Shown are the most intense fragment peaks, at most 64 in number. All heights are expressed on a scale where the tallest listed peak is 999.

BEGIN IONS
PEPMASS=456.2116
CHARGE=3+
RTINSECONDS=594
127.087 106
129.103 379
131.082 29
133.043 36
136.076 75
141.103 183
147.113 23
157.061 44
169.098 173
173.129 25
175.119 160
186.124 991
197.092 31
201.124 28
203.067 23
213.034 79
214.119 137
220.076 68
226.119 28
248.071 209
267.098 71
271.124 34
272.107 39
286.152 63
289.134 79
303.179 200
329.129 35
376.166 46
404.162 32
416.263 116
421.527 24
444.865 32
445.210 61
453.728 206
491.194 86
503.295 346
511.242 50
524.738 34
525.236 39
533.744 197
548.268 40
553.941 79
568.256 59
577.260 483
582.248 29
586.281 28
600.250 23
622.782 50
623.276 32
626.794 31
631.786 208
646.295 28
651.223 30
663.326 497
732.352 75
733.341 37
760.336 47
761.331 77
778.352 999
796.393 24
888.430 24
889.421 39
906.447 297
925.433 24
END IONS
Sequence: NVSC(+57.02)KN(+0.98)C(+57.02)SIQR - 0.99
Calculated mass: 1365.6129 Da
Explained intensity: 73%
Bonds covered: 10 of 10
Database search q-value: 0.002
Peak annotations: 778.352 -> y6 | 186.124 -> a2 | 663.326 -> y5 | 577.260 -> y9^2 | 503.295 -> y4 | 906.447 -> y7 | 248.071 -> int SC(+57.02) | 453.728 -> y7^2 | 303.179 -> y2 | 533.744 -> y8^2 | 175.119 -> y1 | 214.119 -> b2 | 416.263 -> y3 | 491.194 -> int SC(+57.02)KN(+0.98) | 289.134 -> int C(+57.02)K | 761.331 -> y6-NH3 | 220.076 -> int SC(+57.02)-CO | 286.152 -> y2-NH3 | 445.210 -> y7-NH3^2 | 568.256 -> y9-H2O^2 | 760.336 -> y6-H2O | 376.166 -> int SC(+57.02)K | 525.236 -> y8-NH3^2 | 889.421 -> y7-NH3 | 133.043 -> immonium C(cam) | 524.738 -> y8-H2O^2 | 404.162 -> int C(+57.02)KN(+0.98) | 626.794 -> y10^2 | 197.092 -> b2-NH3 | 201.124 -> int SI | 646.295 -> y5-NH3 | 173.129 -> int SI-CO | 888.430 -> y7-H2O

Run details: The sample comes from Homo sapiens. Experimental condition: strain: RPMI8226; material: myeloma cell line immunoprecipitate; genotype: transfected with HA-EZH2 plasmid; treatment: anti-HA immunoprecipitation (bait HA-EZH2); extract: anti-HA immunoprecipitate, SDS-PAGE gel band, trypsin digest. Proteins were cut into peptides with trypsin. Recorded with HCD fragmentation (instrument: LTQ Orbitrap).